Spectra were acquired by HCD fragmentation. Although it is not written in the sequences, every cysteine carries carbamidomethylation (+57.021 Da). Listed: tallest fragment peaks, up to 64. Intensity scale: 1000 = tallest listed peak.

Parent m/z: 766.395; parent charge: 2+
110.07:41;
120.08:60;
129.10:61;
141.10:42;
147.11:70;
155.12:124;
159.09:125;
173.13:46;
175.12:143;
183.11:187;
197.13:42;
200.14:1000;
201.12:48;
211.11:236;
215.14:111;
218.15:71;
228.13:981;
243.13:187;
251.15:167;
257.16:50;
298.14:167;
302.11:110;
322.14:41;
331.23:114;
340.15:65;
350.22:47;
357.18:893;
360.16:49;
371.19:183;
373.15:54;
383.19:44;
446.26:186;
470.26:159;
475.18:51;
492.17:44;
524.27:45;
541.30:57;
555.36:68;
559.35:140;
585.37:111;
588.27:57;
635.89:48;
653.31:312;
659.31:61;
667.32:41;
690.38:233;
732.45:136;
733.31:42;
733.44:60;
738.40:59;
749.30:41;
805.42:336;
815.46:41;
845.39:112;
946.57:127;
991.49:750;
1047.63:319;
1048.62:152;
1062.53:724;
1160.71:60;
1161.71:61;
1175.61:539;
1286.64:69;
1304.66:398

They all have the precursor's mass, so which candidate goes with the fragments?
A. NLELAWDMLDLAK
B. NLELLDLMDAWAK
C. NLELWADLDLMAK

Best fit: A

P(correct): 0.99
Assigned peaks:
y1	147.11
y2	218.15
y3	331.23
y4	446.26
y5	559.35
y6	690.38
y7	805.42
y8	991.49
y9	1062.53
y10	1175.61
y11	1304.66
b2	228.13
b3	357.18
b4	470.26
b5	541.30
y1-H2O	129.10
y2-NH3	201.12
y11-H2O	1286.64
b2-NH3	211.11
b3-NH3	340.15
b5-NH3	524.27
a2	200.14
int(LE-CO)	215.14
int(LE)	243.13
int(WD)	302.11
int(DML)	360.16
int(AWD)	373.15
int(DMLD)	475.18
Imm-W	159.09